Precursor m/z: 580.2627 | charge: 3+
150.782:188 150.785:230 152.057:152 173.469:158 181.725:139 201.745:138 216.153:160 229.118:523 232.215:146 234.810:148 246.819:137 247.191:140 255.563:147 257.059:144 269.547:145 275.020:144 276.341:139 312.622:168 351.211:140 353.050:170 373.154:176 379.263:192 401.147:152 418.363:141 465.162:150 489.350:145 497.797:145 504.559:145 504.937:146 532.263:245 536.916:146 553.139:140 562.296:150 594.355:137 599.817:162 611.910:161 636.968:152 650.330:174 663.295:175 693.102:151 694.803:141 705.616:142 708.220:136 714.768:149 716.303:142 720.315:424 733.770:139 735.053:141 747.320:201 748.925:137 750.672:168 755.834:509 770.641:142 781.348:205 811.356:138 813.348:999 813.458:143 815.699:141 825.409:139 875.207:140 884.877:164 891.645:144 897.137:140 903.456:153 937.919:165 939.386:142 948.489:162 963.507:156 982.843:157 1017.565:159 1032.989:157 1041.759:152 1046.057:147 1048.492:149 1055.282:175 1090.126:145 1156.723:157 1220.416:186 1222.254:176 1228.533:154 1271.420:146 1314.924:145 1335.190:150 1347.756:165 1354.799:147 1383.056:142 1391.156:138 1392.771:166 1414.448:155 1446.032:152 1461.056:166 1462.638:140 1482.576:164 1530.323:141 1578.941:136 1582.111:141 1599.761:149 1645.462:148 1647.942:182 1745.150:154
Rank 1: IDANDM(ox)DAGAVEAM(ox)KR
ID confidence: 90%
Lower-ranked matches: n/a
Theoretical neutral mass: 1737.7662 Da; Matched intensity: 22%; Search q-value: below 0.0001
Annotation: b2 = 229.118 | y10 2+ = 532.263 | y5 = 650.330 | y12 2+ = 663.295 | y13 2+ = 720.315 | y14-NH3 2+ = 747.320 | y14 2+ = 755.834 | y15-CH4SO 2+ = 781.348 | y15 2+ = 813.348 | y8-CH4SO = 813.458 | y9 = 948.489

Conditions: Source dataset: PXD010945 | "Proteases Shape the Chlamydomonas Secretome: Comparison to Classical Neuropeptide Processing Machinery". The sample under study is from Chlamydomonas reinhardtii. The sample: material: soluble secretome of mating gametes; extract: SDS-PAGE gel slice, tryptic digest. Digestion: trypsin. What were the spectra measured on? Orbitrap Fusion.